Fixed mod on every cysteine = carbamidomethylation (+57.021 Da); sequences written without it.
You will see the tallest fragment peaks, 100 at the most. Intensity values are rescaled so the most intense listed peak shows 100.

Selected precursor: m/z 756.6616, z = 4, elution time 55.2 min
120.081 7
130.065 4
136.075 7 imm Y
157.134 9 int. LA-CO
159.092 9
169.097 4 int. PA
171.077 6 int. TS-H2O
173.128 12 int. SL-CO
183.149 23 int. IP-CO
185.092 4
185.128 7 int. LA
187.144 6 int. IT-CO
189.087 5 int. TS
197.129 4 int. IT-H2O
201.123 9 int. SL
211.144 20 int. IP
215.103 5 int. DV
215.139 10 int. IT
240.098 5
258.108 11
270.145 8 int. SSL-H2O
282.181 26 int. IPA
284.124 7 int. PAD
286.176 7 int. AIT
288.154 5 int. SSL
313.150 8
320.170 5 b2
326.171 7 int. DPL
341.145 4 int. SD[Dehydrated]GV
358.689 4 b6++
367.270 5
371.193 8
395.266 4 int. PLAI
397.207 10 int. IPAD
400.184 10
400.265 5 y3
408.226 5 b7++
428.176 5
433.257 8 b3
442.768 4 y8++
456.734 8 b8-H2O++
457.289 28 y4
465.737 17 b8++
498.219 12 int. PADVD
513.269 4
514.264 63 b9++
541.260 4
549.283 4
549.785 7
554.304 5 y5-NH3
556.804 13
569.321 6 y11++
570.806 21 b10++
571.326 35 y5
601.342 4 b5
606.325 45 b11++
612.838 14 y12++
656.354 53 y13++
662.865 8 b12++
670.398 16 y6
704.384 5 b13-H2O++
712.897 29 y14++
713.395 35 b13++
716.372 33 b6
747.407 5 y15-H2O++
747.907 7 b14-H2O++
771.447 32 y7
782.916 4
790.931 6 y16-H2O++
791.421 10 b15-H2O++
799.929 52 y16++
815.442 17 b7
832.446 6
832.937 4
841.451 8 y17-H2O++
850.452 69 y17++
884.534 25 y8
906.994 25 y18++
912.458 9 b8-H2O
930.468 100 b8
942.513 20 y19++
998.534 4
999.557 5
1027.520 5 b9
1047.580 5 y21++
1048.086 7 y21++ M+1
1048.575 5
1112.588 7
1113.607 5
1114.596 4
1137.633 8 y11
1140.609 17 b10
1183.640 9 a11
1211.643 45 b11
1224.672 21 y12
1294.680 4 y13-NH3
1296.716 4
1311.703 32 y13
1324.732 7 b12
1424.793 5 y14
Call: YRIPADVDPLAITSSLSSD[Dehydrated]GVLTVNGPRK, probability 0.85
Molecular formula: C133H219N37O43
Calculated mass: 3022.6087 Da
Protein: Alpha-crystallin B chain (CRYAB, P02510)
Species: Bos taurus
Observed mass: 3022.617 Da
Order not shown by the fragments: Y1-R2, P4-A5, D19-V21, P27-K29

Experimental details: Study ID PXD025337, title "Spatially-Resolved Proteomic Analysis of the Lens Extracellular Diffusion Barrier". Taxon: Bos taurus. The sample: material: lens cortex (laser capture microdissected). Proteolysis: trypsin. MS2 spectra: HCD, acquired on Q Exactive Plus.